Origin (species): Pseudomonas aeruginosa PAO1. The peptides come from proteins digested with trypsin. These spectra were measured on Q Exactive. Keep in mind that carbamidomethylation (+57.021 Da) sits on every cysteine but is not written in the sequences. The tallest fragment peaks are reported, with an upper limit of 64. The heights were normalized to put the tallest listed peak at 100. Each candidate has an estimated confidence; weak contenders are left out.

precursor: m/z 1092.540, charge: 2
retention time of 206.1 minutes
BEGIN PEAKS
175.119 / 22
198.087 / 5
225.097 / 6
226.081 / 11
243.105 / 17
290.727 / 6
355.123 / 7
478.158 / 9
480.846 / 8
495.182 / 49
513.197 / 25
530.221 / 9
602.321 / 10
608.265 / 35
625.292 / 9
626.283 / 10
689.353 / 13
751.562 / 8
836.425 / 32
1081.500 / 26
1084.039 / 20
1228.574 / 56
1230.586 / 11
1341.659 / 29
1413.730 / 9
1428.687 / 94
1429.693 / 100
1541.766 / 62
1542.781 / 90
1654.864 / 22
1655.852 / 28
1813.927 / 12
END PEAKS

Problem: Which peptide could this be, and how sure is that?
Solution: QNEGTILSLFNMFSGGALER
Reliability: 99%

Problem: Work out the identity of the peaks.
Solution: {"y1": 175.12, "b2-H2O": 225.10, "b2-NH3": 226.08, "b2": 243.11, "b3-NH3": 355.12, "b5-NH3": 513.20, "b5": 530.22, "y6": 602.32, "b6-H2O": 625.29, "b6-NH3": 626.28, "y7": 689.35, "y8": 836.43, "y10": 1081.50, "precursor-NH3^2": 1084.04, "y11": 1228.57, "y12": 1341.66, "y13": 1428.69, "y13+i": 1429.69, "y14": 1541.77, "y14+i": 1542.78, "y15": 1654.86}

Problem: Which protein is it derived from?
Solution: Protein translocase subunit SecY (secY, Q9HWF5), residues 54 to 73.